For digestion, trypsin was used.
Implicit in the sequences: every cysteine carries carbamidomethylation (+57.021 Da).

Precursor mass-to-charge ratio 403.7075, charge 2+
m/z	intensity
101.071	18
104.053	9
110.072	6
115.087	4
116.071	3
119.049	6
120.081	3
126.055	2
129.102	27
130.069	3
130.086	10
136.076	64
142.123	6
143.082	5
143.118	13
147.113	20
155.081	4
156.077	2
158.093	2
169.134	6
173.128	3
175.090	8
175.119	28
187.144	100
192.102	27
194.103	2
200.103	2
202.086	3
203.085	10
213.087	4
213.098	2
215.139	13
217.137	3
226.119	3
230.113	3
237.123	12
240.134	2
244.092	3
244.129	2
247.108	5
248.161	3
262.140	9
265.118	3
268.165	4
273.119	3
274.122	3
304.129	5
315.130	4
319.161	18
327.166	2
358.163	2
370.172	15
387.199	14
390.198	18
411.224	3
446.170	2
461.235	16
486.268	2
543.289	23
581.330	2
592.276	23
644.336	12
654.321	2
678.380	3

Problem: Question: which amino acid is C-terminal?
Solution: That is lysine (K).

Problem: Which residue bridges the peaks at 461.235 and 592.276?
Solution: The residue matching the gap of 131.041 is methionine (M), residue mass 131.040.

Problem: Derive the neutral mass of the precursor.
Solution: Subtract 1.00728 from the m/z and multiply the result by 2: 805.400 Da.

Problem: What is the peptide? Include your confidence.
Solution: TLMAAGDK
P(correct): 99%

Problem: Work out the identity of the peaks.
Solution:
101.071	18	none
104.053	9	immonium M
110.072	6	none
115.087	4	none
116.071	3	none
119.049	6	none
120.081	3	none
126.055	2	none
129.102	27	y1-H2O
130.069	3	none
130.086	10	y1-NH3
136.076	64	none
142.123	6	none
143.082	5	none
143.118	13	none
147.113	20	y1
155.081	4	none
156.077	2	none
158.093	2	none
169.134	6	none
173.128	3	none
175.090	8	none
175.119	28	none
187.144	100	a2
192.102	27	none
194.103	2	none
200.103	2	internal-AAG
202.086	3	none
203.085	10	none
213.087	4	none
213.098	2	none
215.139	13	b2
217.137	3	none
226.119	3	none
230.113	3	none
237.123	12	none
240.134	2	none
244.092	3	internal-AGD
244.129	2	y2-H2O
247.108	5	none
248.161	3	none
262.140	9	y2
265.118	3	none
268.165	4	none
273.119	3	none
274.122	3	internal-MAA
304.129	5	none
315.130	4	internal-AAGD
319.161	18	y3
327.166	2	none
358.163	2	none
370.172	15	none
387.199	14	none
390.198	18	y4
411.224	3	none
446.170	2	none
461.235	16	y5
486.268	2	none
543.289	23	none
581.330	2	none
592.276	23	y6
644.336	12	none
654.321	2	none
678.380	3	none

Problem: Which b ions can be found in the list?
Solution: b2.

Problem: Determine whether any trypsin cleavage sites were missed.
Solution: It has none.